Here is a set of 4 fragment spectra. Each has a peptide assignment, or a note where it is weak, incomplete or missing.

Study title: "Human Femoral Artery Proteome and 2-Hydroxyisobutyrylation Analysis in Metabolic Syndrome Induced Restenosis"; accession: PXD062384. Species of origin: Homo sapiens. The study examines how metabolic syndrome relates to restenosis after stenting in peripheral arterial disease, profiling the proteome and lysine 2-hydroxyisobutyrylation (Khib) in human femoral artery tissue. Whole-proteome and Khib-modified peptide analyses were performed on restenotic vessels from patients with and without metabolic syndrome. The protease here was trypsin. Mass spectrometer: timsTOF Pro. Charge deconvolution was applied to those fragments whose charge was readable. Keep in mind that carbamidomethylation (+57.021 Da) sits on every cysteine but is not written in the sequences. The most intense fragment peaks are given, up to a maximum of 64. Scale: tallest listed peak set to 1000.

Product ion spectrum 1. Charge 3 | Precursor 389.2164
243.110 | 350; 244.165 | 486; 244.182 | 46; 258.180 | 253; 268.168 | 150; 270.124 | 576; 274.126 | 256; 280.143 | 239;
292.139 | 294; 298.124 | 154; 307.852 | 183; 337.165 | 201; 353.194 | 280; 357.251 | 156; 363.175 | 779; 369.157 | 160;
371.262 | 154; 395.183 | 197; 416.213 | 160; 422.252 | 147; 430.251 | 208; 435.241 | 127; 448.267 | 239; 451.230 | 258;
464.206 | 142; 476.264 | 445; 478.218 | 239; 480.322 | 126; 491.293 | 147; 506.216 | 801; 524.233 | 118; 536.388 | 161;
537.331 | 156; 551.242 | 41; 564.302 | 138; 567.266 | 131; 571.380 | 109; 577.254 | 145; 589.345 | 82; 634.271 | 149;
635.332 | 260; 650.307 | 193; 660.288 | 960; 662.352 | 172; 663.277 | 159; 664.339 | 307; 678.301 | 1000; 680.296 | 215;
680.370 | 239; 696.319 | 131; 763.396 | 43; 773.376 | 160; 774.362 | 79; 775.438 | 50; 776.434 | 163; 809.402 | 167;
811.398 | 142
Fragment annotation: 244.165 [y2 +PK]; 357.251 [y3 +I]; 571.380 [y5 +TI]; 524.233 [b4]; 696.319 [b6 +AT]; 809.402 [b7 +I]; 298.124 [b2-H2O]; 369.157 [b3-H2O]; 506.216 [b4-H2O]; 577.254 [b5-H2O]; 678.301 [b6-H2O]; 280.143 [internal-AHA]; 395.183 [internal-WAH]
Best candidate: EWAHATIIPK
Reliability: 0.99
Runners-up: none found

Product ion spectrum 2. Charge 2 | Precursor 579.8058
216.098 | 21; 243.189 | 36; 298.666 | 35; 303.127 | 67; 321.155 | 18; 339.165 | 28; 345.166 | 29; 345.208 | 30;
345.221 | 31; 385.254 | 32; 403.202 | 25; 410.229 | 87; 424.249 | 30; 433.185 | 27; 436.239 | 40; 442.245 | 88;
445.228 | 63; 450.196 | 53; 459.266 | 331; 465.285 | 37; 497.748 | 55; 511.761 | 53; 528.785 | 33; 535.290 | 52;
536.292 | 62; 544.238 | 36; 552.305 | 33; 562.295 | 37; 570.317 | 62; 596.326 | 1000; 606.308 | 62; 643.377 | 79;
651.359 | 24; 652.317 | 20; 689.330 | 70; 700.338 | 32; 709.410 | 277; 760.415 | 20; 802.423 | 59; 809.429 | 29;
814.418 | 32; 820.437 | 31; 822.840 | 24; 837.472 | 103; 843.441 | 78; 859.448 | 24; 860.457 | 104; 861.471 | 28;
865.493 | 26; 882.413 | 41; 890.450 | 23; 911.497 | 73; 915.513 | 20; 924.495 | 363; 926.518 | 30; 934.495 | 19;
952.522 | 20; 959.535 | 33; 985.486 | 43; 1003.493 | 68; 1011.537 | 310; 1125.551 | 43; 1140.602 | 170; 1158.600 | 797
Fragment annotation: 345.221 [y3 +LGR]; 459.266 [y4 +N]; 596.326 [y5 +H]; 298.666 [y5++]; 709.410 [y6 +I]; 837.472 [y7 +Q]; 924.495 [y8 +S]; 1011.537 [y9 +S]; 450.196 [b4]; 700.338 [b6 +IH]; 442.245 [y4-NH3]; 820.437 [y7-NH3]; 497.748 [y9-NH3++]; 1158.600 [p]; 216.098 [internal-SQ]; 303.127 [internal-SSQ]
Best candidate: FSSQIHNLGR
Reliability: 0.99
Runners-up: none found

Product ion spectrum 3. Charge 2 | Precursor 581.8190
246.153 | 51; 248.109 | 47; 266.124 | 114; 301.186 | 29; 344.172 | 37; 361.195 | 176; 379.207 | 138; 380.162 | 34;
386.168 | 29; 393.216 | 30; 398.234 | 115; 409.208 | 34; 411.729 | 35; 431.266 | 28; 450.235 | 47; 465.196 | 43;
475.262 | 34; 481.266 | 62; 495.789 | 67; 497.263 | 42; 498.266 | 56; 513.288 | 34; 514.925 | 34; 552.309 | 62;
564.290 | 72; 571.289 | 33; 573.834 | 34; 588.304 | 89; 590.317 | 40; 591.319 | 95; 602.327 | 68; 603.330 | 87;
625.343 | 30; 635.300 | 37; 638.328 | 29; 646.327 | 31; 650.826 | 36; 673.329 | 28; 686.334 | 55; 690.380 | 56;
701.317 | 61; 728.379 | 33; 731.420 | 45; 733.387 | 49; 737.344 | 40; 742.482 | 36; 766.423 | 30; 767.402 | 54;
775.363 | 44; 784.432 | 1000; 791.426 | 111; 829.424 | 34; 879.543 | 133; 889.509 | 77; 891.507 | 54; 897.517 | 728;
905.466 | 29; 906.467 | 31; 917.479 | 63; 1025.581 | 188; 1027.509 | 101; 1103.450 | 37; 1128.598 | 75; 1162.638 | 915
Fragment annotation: 246.153 [y2 +AR]; 588.304 [y5 +NID]; 784.432 [y7 +PV]; 897.517 [y8 +L]; 1025.581 [y9 +Q]; 513.288 [y9++]; 266.124 [b2 +HQ]; 379.207 [b3 +L]; 917.479 [b8]; 571.289 [y5-NH3]; 766.423 [y7-H2O]; 767.402 [y7-NH3]; 248.109 [b2-H2O]; 361.195 [b3-H2O]; 393.216 [b7-NH3++]; 450.235 [b8-H2O++]
Best candidate: HQLPVNIDAR
Reliability: 0.99
Runners-up: none found

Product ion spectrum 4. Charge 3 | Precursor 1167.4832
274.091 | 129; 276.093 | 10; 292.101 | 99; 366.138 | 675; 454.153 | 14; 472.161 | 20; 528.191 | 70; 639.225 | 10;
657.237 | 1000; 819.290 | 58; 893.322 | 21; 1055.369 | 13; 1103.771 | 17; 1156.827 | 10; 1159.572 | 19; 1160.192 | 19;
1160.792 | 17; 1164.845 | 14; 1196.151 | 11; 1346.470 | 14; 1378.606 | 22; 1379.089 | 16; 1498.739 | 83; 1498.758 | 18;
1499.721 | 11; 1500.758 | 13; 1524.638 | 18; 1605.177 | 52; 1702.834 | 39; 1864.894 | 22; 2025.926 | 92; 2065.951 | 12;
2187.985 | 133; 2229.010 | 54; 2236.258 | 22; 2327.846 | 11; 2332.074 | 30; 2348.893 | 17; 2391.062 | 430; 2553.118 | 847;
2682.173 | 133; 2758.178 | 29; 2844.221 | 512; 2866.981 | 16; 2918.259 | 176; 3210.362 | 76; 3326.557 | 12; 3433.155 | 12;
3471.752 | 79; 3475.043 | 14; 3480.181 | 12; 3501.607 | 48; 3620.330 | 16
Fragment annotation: 2682.173 [y22]; 819.290 [b7]
Best candidate: ANCSQEELDEEFEQFMKELSDDSFENSDK
Reliability: 0.60
Runners-up: none found